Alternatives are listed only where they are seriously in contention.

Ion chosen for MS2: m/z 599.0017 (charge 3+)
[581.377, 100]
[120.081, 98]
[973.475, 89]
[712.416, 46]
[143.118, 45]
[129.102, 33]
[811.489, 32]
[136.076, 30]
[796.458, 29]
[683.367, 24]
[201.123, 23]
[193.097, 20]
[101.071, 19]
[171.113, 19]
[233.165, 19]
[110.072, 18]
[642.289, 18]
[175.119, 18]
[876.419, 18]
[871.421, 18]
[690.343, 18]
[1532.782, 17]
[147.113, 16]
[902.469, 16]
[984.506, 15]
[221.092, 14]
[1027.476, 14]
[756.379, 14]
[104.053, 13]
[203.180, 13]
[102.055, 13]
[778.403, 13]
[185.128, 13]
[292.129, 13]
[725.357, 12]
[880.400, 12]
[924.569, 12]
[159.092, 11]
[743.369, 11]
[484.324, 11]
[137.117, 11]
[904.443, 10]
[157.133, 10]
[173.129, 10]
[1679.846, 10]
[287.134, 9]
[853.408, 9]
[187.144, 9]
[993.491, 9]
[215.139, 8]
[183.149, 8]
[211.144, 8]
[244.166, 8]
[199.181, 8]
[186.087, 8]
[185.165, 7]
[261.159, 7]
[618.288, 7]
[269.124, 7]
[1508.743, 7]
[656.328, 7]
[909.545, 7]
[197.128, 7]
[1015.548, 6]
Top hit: LGTQQNTQIVMPPLVR - 99%
Modified residues: none; Chemical formula: C78H135N23O23S; Calculated mass: 1793.9822 Da; Error: +0.6 ppm; Share of listed intensity explained: 34%; Neutral mass: 1793.983 Da; Residues whose order the peaks leave open: L1-G2, T3-T7, P13-V15
Fragment ions: 581.377 y5, 712.416 y6, 143.118 a2, 811.489 y7, 101.071 imm Q, 171.113 b2, 175.119 y1, 871.421 b8, 984.506 b9, 104.053 imm M, 725.357 b7-H2O, 924.569 y8, 743.369 b7, 484.324 y4, 287.134 int. GTQ, 853.408 b8-H2O, 244.166 a3, 269.124 int. GTQ-H2O

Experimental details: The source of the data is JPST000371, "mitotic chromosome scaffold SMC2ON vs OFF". Sample: Gallus gallus. Sample details: material: mitotic chromosome scaffold; silac mix: SMC2 on versus SMC2 off. The peptides result from digestion with trypsin. Source instrument: LTQ Orbitrap Velos.